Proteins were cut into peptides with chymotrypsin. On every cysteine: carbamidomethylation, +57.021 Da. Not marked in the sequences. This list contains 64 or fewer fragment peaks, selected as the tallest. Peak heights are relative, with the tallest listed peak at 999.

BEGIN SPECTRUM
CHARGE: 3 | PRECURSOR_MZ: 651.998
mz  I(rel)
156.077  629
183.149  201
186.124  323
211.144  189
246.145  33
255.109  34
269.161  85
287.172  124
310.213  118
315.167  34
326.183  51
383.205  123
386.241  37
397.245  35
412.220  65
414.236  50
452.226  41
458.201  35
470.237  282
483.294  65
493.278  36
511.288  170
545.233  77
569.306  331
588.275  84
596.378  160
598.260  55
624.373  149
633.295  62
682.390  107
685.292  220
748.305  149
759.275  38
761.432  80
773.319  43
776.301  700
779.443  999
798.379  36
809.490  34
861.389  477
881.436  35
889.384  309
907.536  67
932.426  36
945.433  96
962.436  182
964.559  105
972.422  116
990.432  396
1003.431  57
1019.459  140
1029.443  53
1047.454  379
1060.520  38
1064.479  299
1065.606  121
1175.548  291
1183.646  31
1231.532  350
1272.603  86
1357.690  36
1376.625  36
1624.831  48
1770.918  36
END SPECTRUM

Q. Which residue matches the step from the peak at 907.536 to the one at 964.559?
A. A gap of 57.023 fits glycine (G), residue mass 57.021.

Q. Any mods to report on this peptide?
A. No, there is none to report.

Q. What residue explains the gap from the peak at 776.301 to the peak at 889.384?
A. Peak-to-peak difference 113.083; matches leucine or isoleucine (L/I), residue mass 113.084.

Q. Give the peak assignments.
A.
| m/z | ion |
|---|---|
| 779.443 | y8 |
| 776.301 | b7 |
| 156.077 | y1 |
| 861.389 | a8 |
| 990.432 | b9 |
| 1047.454 | b10 |
| 569.306 | y6 |
| 186.124 | int GK |
| 889.384 | b8 |
| 1175.548 | b11 |
| 470.237 | y5 |
| 183.149 | int PI-CO |
| 211.144 | int PI |
| 962.436 | a9 |
| 511.288 | int PIVSGG |
| 748.305 | a7 |
| 1019.459 | a10 |
| 287.172 | int TGK |
| 383.205 | y4 |
| 1065.606 | y11 |
| 310.213 | int PIV |
| 972.422 | b9-H2O |
| 682.390 | y7 |
| 964.559 | y10 |
| 1272.603 | b12 |
| 269.161 | y2 |
| 588.275 | b11++ |
| 761.432 | y8-H2O |
| 545.233 | b5 |
| 907.536 | y9 |
| 598.260 | b6-H2O |
| 1029.443 | b10-H2O |
| 326.183 | y3 |
| 452.226 | y5-H2O |
| 759.275 | b7-NH3 |
| 397.245 | int PIVS |
| 458.201 | b4 |
| 255.109 | b2-NH3 |
| 315.167 | int SGGI |

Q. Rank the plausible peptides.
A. DRDASACITGKPIVSGGIH
ID confidence: 99%
Alternative assignments: none

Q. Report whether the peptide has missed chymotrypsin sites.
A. The peptide contains none.

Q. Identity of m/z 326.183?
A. Identity of m/z 326.183: y3 - the last 3 residues (GIH), charge 1+.